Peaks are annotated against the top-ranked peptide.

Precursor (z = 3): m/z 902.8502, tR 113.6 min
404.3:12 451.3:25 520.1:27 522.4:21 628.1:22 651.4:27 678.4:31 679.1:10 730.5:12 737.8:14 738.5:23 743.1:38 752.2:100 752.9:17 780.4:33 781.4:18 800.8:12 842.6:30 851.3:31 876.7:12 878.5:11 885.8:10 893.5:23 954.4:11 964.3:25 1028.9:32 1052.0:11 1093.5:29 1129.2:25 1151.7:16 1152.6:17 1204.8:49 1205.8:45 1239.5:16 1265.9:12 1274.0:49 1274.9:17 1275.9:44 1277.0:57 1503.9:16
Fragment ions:
451.3	y1 +K[+304.2071]
522.4	y2 +A
651.4	y3 +E
780.4	y4 +E
893.5	y5 +L
1204.8	y8 +PTI
1152.6	y15 2+
404.3	b1 +[+304.2071]-V
520.1	b4 2+ +SK[+304.2071]N[+0.9840]
628.1	b6 2+ +SE
678.4	b7 2+ +T
752.2	b8 2+ +F
800.8	b9 2+ +P
851.3	b10 2+ +T
964.3	b12 2+ +IL
1028.9	b13 2+ +E
1093.5	b14 2+ +E
743.1	b8-H2O 2+
781.4	y4 isotope
1205.8	y8 isotope
First choice: [+304.2071]-VSK[+304.2071]N[+0.9840]SETFPTILEEAK[+304.2071]
Posterior probability: 0.95
Runners-up: none close
Calculated mass: 2705.5309 Da | Matched intensity: 60% | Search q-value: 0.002 | Protein match: Protein diaphanous homolog 1 (DIAPH1, O60610) | Neutral mass: 2705.529 Da

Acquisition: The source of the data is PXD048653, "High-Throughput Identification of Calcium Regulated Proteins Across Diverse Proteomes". The sample was sourced from Homo sapiens. Conditions of this sample: strain: HEK293T; material: cell lysate, soluble fraction after heating; treatment: thermal gradient 42-62 °C (PISA); fraction: 3. Enzyme used for proteolysis: trypsin. The peptide ions were fragmented by CID; the mass spectrometer was Orbitrap Eclipse. Low-resolution MS/MS; allow 0.5 m/z on fragment masses.